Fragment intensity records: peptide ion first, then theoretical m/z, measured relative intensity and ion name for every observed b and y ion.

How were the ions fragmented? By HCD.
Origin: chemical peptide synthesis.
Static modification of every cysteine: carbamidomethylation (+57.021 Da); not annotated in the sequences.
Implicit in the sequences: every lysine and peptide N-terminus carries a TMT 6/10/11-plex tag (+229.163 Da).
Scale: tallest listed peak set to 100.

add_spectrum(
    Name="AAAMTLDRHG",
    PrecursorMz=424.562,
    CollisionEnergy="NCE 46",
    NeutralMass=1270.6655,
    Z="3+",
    mzs=np.array([185.103, 213.098, 301.207, 369.199, 372.244, 443.282, 484.226, 574.322, 597.310, 698.358]),
    intensities=np.array([1.0, 28.0, 51.0, 17.0, 100.0, 72.0, 12.0, 8.0, 8.0, 6.0]),
    annotation=["y3++", "y2", "b1", "y3", "b2", "b3", "y4", "b4", "y5", "y6"]
)

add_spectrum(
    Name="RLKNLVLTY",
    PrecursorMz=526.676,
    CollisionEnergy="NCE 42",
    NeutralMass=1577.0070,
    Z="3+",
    mzs=np.array([182.081, 193.639, 283.129, 386.271, 428.810, 485.832, 499.355, 542.374, 591.908, 648.450, 970.656, 1083.740, 1182.809]),
    intensities=np.array([43.0, 4.0, 26.0, 11.0, 4.0, 62.0, 13.0, 100.0, 63.0, 11.0, 5.0, 5.0, 3.0]),
    annotation=["y1", "b1++", "y2", "b1", "b3++", "b4++", "b2", "b5++", "b6++", "b7++", "b4", "b5", "b6"]
)

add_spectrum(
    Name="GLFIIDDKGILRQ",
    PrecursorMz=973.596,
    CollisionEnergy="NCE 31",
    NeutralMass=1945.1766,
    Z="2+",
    mzs=np.array([287.192, 303.178, 400.276, 416.262, 472.316, 529.346, 529.830, 547.344, 586.367, 587.343, 643.885, 660.428, 680.916, 700.427, 765.968, 773.512, 773.961, 822.510, 830.503, 888.539, 900.561, 943.625, 1003.566, 1058.652, 1173.679, 1286.763, 1360.824, 1399.847, 1530.930, 1546.915, 1660.000]),
    intensities=np.array([12.0, 4.0, 25.0, 5.0, 28.0, 2.0, 32.0, 30.0, 8.0, 3.0, 3.0, 27.0, 2.0, 4.0, 3.0, 12.0, 3.0, 3.0, 4.0, 63.0, 43.0, 100.0, 78.0, 57.0, 12.0, 16.0, 2.0, 8.0, 2.0, 9.0, 2.0]),
    annotation=["b1", "y2", "b2", "y3", "y6++", "y4", "y7++", "b3", "y5", "y8++", "y9++", "b4", "b8++", "y10++", "b10++", "b5", "y11++", "b11++", "y12++", "b6", "b12++", "y6", "b7", "y7", "y8", "y9", "b8", "y10", "b10", "y11", "y12"]
)